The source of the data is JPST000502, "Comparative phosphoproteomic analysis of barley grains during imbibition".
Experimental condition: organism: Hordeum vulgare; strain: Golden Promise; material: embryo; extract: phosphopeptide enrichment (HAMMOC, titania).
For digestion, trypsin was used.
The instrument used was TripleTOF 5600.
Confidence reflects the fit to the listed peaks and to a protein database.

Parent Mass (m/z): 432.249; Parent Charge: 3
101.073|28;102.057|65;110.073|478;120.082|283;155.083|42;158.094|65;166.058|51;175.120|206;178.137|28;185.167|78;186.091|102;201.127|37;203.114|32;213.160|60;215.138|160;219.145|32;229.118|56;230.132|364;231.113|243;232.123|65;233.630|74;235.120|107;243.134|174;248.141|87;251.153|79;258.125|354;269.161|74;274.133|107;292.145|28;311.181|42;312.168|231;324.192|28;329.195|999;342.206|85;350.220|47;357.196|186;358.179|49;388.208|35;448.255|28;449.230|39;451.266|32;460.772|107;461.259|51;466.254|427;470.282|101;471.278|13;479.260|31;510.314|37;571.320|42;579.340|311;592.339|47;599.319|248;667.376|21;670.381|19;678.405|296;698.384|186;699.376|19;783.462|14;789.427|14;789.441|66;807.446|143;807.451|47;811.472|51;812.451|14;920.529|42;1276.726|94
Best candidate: QFVLEVIHPGR (moderate, 75%); else QFVLEVLHPGR (very low, 25%)
Observed mass: 1293.725 Da
Fragment matches (first sequence): a1 = 101.07, imm. E = 102.06, imm. H = 110.07, imm. F = 120.08, int PG = 155.08, y1-NH3 = 158.09, y1 = 175.12, int VL-CO = 185.17, int VL = 213.16, int LE-CO = 215.14, int EV = 229.12, y4 2+ = 233.63, int HP = 235.12, int LE = 243.13, a2 = 248.14, int IH = 251.15, b2-H2O = 258.13, y3-H2O = 311.18, y3-NH3 = 312.17, int VLE-H2O = 324.19, y3 = 329.20, int VLE = 342.21, int VIH = 350.22, b3-H2O = 357.20, b3-NH3 = 358.18, y4-NH3 = 449.23, y8 2+ = 460.77, y4 = 466.25, b4-H2O = 470.28, int EVIH = 479.26, y5 = 579.34, b5-H2O = 599.32, y6 = 678.41, b6-H2O = 698.38, b6-NH3 = 699.38, y7-H2O = 789.44, y7 = 807.45, b7-H2O = 811.47, b7-NH3 = 812.45, y8 = 920.53